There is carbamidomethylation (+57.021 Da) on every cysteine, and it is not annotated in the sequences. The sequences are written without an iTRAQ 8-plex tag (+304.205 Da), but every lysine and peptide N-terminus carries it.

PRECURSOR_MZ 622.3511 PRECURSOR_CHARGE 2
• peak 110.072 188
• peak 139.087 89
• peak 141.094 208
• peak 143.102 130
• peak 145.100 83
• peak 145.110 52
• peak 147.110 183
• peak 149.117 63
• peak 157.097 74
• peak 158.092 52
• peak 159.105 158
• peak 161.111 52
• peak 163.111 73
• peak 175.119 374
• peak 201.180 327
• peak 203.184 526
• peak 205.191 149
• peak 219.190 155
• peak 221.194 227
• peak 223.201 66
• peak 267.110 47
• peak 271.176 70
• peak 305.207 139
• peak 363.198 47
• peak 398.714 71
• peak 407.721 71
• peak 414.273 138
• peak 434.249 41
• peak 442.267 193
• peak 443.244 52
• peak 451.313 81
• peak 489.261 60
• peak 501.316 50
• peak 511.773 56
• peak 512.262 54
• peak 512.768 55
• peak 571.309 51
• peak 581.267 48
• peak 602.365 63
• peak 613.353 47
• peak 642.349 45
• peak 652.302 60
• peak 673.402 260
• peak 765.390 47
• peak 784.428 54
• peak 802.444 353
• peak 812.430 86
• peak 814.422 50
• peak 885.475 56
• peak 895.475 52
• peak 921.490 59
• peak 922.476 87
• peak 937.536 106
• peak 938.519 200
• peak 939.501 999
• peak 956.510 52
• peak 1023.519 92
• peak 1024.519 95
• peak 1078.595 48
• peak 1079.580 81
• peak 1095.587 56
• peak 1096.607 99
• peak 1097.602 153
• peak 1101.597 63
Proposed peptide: HAETAAALR
ID confidence: 98%
Modified residues: only the fixed ones | Formula: C46[13C]7H90N17[15N]O16 | Calculated monoisotopic mass: 1242.6987 Da | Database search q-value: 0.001 | Observed mass: 1242.688 Da | Order taken from the database: A2-E3
Assignments:
• peak 110.072 188 imm(H)
• peak 139.087 89 unassigned
• peak 141.094 208 unassigned
• peak 143.102 130 unassigned
• peak 145.100 83 unassigned
• peak 145.110 52 unassigned
• peak 147.110 183 unassigned
• peak 149.117 63 unassigned
• peak 157.097 74 unassigned
• peak 158.092 52 y1-NH3
• peak 159.105 158 unassigned
• peak 161.111 52 unassigned
• peak 163.111 73 unassigned
• peak 175.119 374 y1
• peak 201.180 327 unassigned
• peak 203.184 526 unassigned
• peak 205.191 149 unassigned
• peak 219.190 155 unassigned
• peak 221.194 227 unassigned
• peak 223.201 66 unassigned
• peak 267.110 47 unassigned
• peak 271.176 70 y2-NH3
• peak 305.207 139 unassigned
• peak 363.198 47 b4-H2O++
• peak 398.714 71 b5-H2O++
• peak 407.721 71 b5++
• peak 414.273 138 a1
• peak 434.249 41 unassigned
• peak 442.267 193 b1
• peak 443.244 52 b6++
• peak 451.313 81 unassigned
• peak 489.261 60 unassigned
• peak 501.316 50 y5
• peak 511.773 56 unassigned
• peak 512.262 54 unassigned
• peak 512.768 55 unassigned
• peak 571.309 51 unassigned
• peak 581.267 48 unassigned
• peak 602.365 63 y6
• peak 613.353 47 parent-H2O++
• peak 642.349 45 b3
• peak 652.302 60 unassigned
• peak 673.402 260 unassigned
• peak 765.390 47 unassigned
• peak 784.428 54 y8-H2O
• peak 802.444 353 y8
• peak 812.430 86 unassigned
• peak 814.422 50 b5
• peak 885.475 56 b6
• peak 895.475 52 unassigned
• peak 921.490 59 unassigned
• peak 922.476 87 unassigned
• peak 937.536 106 unassigned
• peak 938.519 200 unassigned
• peak 939.501 999 unassigned
• peak 956.510 52 b7
• peak 1023.519 92 unassigned
• peak 1024.519 95 unassigned
• peak 1078.595 48 unassigned
• peak 1079.580 81 unassigned
• peak 1095.587 56 unassigned
• peak 1096.607 99 unassigned
• peak 1097.602 153 unassigned
• peak 1101.597 63 unassigned

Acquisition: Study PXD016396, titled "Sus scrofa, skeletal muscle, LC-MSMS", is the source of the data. The sample was sourced from Sus scrofa domesticus. Cleaved with trypsin. Acquisition: HCD on Orbitrap Fusion.